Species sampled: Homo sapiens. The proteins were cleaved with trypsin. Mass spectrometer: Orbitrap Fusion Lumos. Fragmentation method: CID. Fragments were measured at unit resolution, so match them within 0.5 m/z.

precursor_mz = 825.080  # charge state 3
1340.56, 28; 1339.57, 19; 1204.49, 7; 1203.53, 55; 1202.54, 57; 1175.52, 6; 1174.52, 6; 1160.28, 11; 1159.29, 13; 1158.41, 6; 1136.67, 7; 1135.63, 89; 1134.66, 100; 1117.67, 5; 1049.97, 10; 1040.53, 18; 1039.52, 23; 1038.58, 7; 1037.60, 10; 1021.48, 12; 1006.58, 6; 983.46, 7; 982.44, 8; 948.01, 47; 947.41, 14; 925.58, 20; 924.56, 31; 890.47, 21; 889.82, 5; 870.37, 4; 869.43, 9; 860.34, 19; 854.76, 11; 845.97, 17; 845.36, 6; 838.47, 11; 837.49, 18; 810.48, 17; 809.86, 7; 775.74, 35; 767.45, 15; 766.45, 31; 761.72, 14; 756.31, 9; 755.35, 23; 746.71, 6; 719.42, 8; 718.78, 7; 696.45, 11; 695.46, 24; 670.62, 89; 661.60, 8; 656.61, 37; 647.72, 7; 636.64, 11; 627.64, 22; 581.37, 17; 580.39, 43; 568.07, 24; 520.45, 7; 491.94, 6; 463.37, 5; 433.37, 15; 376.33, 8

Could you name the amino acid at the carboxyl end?
Residue: lysine (K).

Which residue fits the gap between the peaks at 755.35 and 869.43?
Taking the difference yields 114.08, in agreement with asparagine (N), residue mass 114.04.

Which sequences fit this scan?
1) [+229.1629]-SYC[+57.0215]DNLGYHPLSAADFGK[+229.1629], 0.99

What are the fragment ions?
y1 376.33 | y2 433.37 | y3 580.39 | y4 695.46 | y5 766.45 | y6 837.49 | y7 924.56 | y8 1037.60 | y9 1134.66 | y9++ 568.07 | y10++ 636.64 | y12++ 746.71 | y14++ 860.34 | b4 755.35 | b5 869.43 | b6 982.44 | b7 1039.52 | b8 1202.54 | b9 1339.57 | b9++ 670.62 | b10++ 718.78 | b11++ 775.74 | b13++ 854.76 | b14++ 889.82 | b15++ 947.41 | b17++ 1049.97 | y9-NH3 1117.67 | b12-H2O++ 809.86 | a8 1174.52 | y3 iso1 581.37 | y4 iso1 696.45 | b4 iso1 756.31 | y5 iso1 767.45 | y6 iso1 838.47 | b5 iso1 870.37 | y7 iso1 925.58 | y8 iso1 1038.58 | b7 iso1 1040.53 | y9 iso1 1135.63

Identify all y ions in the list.
y1, y2, y3, y4, y5, y6, y7, y8, y9, y10, y12 and y14.

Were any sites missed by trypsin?
No missed sites.